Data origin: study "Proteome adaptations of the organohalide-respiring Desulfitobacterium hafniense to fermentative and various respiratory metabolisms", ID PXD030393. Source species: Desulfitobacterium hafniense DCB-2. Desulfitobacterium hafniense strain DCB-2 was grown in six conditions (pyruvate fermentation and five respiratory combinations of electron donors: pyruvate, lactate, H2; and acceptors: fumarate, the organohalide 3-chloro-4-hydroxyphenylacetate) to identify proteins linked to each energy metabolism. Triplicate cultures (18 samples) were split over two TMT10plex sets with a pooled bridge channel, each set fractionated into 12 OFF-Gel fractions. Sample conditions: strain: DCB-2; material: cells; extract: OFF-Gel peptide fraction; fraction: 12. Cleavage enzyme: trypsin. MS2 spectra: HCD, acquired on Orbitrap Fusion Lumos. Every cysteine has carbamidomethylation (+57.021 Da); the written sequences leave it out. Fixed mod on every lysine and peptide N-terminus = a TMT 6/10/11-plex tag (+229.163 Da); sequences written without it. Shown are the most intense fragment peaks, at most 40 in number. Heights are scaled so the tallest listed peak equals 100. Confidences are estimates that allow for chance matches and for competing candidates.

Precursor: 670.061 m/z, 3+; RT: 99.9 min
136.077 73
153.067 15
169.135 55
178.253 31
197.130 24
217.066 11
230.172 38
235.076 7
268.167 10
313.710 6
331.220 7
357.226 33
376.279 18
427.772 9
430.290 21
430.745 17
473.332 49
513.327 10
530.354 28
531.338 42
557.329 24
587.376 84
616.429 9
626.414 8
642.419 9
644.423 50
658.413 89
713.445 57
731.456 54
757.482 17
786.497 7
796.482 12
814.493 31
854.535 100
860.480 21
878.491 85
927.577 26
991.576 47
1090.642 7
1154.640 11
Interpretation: TVTLSM(ox)LYPVAGGPK, probability 99%
Calculated monoisotopic mass: 2007.1480 Da | Bonds covered: 14 of 14 | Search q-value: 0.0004 | Organism: Desulfitobacterium hafniense | Measured neutral mass: 2007.161 Da | Order not fixed by the main ion series: none
Explained peaks:
136.077 73 imm(Y)
153.067 15 n/a
169.135 55 int(PV-28)
178.253 31 n/a
197.130 24 int(PV)
217.066 11 int(SM(ox)-18)
230.172 38 whole tag
235.076 7 int(SM(ox))
268.167 10 int(PVA)
313.710 6 n/a
331.220 7 b1
357.226 33 n/a
376.279 18 y1
427.772 9 y7^2
430.290 21 b2
430.745 17 n/a
473.332 49 y2
513.327 10 b3-18
530.354 28 y3
531.338 42 b3
557.329 24 y9-17^2
587.376 84 y4
616.429 9 a4
626.414 8 b4-18
642.419 9 n/a
644.423 50 b4
658.413 89 y5
713.445 57 b5-18
731.456 54 b5
757.482 17 y6
786.497 7 n/a
796.482 12 n/a
814.493 31 b6-64
854.535 100 y7
860.480 21 b6-18
878.491 85 b6
927.577 26 b7-64
991.576 47 b7
1090.642 7 b8-64
1154.640 11 b8